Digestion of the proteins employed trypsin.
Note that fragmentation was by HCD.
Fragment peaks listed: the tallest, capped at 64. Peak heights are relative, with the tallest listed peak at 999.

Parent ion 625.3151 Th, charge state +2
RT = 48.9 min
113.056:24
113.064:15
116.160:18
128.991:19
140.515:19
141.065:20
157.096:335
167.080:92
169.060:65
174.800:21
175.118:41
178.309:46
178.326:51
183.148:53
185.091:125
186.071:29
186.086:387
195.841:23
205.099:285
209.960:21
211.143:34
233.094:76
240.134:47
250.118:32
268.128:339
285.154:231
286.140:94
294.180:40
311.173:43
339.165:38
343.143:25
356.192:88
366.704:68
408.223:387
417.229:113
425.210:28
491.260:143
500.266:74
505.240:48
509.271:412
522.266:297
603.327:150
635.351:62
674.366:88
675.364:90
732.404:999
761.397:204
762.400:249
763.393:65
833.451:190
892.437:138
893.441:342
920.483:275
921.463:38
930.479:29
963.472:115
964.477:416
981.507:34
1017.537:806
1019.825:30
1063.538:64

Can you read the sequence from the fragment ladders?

Neutral mass 1248.616 Da (precursor m/z 625.3151, 2+).

y series read C-terminus first; origin at water plus a proton (19.018):
y1 175.118: +156.100 = R
y3 425.210: +250.092 = a gap that fits S + Y (order open)
y4 522.266: +97.056 = P
y5 635.351: +113.085 = L/I
y6 732.404: +97.053 = P
y7 833.451: +101.047 = T
y8 920.483: +87.032 = S
y9 1017.537: +97.054 = P
Intact peptide (MH+) less the final y ion: 232.09 = a gap that fits M + T (order open)

So far the sequence reads (232.09 Da)PSTPLP(250.092 Da)R, with masses in place of the unread parts. Any L could be I.

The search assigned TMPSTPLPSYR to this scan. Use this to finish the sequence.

- TM: calculated 232.088, observed 232.09
- SY: calculated 250.095, observed 250.092
Calculated mass 1248.617 Da; observed 1248.616 Da.

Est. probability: 0.99
Marked peaks:
157.096	int. PS-CO
167.080	int. PS-H2O
175.118	y1
183.148	int. PL-CO
185.091	int. PS
205.099	a2
211.143	int. PL
233.094	b2
268.128	int. PST-H2O
286.140	int. PST
366.704	y6++
408.223	y7-H2O++
417.229	y7++
425.210	y3
500.266	y9-H2O++
505.240	y4-NH3
509.271	y9++
522.266	y4
635.351	y5
732.404	y6
833.451	y7
920.483	y8
1017.537	y9
Likely co-fragmented peptide: ANVAMSAPIMSR, charge 2, m/z 624.31; its peaks: b2 186.086, b3 285.154, b4 356.192, y5 603.327, y6 674.366, y7 761.397, y8 892.437, y9 963.472